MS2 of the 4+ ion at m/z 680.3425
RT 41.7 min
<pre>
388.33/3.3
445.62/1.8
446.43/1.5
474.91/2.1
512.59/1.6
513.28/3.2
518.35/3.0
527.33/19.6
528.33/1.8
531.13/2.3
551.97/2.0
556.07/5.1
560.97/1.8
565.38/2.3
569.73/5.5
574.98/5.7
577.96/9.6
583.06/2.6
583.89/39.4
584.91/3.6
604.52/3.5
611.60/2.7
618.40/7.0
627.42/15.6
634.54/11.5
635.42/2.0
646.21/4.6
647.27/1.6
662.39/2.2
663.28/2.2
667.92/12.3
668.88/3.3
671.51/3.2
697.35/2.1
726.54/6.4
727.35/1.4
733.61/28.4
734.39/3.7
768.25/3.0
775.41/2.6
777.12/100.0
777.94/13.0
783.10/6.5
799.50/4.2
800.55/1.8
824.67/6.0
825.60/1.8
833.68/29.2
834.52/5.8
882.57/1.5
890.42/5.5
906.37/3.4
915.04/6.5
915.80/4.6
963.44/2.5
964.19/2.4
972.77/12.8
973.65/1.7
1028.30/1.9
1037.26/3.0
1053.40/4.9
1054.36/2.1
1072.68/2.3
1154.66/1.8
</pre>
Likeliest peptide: R[Methyl]M[Oxidation]PC[Carbamidomethyl]AEDYLSVVLNQLC[Carbamidomethyl]VLHE[Methyl]K (prob. 65%); RM[Oxidation]PC[Carbamidomethyl]AE[Methyl]DYLSVVLNQLC[Carbamidomethyl]VLHE[Methyl]K (prob. 10%); R[Methyl]MP[Oxidation]C[Carbamidomethyl]AEDYLSVVLNQLC[Carbamidomethyl]VLHE[Methyl]K (prob. 5%)
The peaks do not settle the modification site.
Protein match: Albumin (ALB, P02768)
Residues: 469-490
Precursor neutral mass: 2717.341 Da
Assignments, assuming the first:
m/z 527.33: b8^2+
m/z 577.96: y9^2+
m/z 583.89: b9^2+
m/z 627.42: b10^2+
m/z 634.54: y10^2+
m/z 646.21: b5
m/z 647.27: b5 isotope
m/z 667.92: b11-18^2+
m/z 726.54: b12^2+
m/z 733.61: y12^2+
m/z 775.41: b6
m/z 777.12: y13^2+
m/z 783.10: b13^2+
m/z 799.50: y6
m/z 800.55: y6 isotope
m/z 833.68: y14^2+
m/z 890.42: b7
m/z 915.04: y15^2+
m/z 972.77: y16^2+
m/z 1037.26: y17^2+
m/z 1053.40: b8
m/z 1054.36: b8 isotope
m/z 1072.68: y18^2+

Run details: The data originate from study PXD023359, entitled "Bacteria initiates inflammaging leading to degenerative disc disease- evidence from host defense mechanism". The sample comes from Homo sapiens. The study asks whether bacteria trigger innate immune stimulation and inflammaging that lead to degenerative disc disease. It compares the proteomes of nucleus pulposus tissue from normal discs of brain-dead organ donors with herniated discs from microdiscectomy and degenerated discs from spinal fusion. Recorded for this sample: clinical group: herniated disc. Protease for the digest: trypsin. Peptides were fragmented with CID and the spectra were recorded on LTQ Orbitrap Velos. Fragment masses are of low resolution, good to about 0.5 m/z.